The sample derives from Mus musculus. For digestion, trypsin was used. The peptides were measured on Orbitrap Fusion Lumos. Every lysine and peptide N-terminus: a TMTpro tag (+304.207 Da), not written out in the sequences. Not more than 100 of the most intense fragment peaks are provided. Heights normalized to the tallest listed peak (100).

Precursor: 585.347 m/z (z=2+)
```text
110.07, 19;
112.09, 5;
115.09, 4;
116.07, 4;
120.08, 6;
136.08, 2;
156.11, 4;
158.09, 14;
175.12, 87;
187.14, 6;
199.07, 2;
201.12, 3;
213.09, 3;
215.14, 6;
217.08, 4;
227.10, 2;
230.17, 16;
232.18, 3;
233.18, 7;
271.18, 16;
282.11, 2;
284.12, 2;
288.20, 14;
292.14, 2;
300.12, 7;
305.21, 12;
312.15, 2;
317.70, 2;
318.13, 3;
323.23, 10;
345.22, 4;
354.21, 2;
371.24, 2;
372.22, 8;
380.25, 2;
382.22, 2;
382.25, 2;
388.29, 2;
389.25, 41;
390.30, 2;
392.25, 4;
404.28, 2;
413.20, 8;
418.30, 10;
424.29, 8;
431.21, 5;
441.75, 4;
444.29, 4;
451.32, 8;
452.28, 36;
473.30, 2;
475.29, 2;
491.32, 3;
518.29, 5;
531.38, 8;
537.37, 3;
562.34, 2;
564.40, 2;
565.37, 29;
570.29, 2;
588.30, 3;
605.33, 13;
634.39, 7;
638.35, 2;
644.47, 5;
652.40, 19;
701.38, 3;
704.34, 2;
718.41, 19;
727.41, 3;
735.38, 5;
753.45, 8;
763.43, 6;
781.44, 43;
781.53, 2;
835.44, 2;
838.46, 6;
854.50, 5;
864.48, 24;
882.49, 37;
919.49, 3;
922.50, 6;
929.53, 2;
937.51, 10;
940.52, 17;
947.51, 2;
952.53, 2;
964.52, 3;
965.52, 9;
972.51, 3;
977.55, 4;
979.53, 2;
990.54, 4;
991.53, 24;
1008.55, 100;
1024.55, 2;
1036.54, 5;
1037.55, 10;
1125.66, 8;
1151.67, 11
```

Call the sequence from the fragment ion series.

With a charge of 2+, the precursor at m/z 585.347 amounts to 1168.679 Da as a neutral molecule.

The y series is read from the C-terminus and starts from water plus a proton (19.018):
y1 175.12: +156.10 = R
y2 288.20: +113.08 = L/I
y3 389.25: +101.05 = T
y4 518.29: +129.04 = E
y5 605.33: +87.04 = S
y6 718.41: +113.08 = L/I
Intact peptide (MH+) less the final y ion: 451.28 = F with the terminal +304.21

The b series is read from the N-terminus and starts from a proton (1.007):
b1 452.28: +451.27 = F with the terminal +304.21
b2 565.37: +113.09 = L/I
b3 652.40: +87.03 = S
b4 781.44: +129.04 = E
b5 882.49: +101.05 = T
Whole peptide (MH+, less water) minus the last b ion: 269.19 = perhaps L/I + R (order unknown)

The match is the peptide FISETLR. Its calculated mass is 1168.678 Da. The masses do not tell L from I, so that choice is not read from the ladders.

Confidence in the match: confident
Peak assignments: 112.09 immonium R-NH3; 120.08 immonium F; 158.09 y1-NH3; 175.12 y1; 187.14 internal TL-CO; 199.07 internal SE-H2O; 201.12 internal IS; 215.14 internal TL; 217.08 internal SE; 271.18 y2-NH3; 288.20 y2; 300.12 internal SET-H2O; 305.21 cleaved tag; 318.13 internal SET; 371.24 y3-H2O; 372.22 y3-NH3; 389.25 y3; 424.29 a1; 431.21 internal ISET; 452.28 b1; 518.29 y4; 537.37 a2; 565.37 b2; 588.30 y5-NH3; 605.33 y5; 634.39 b3-H2O; 652.40 b3; 701.38 y6-NH3; 718.41 y6; 753.45 a4; 763.43 b4-H2O; 781.44 b4; 854.50 a5; 864.48 b5-H2O; 882.49 b5; 977.55 b6-H2O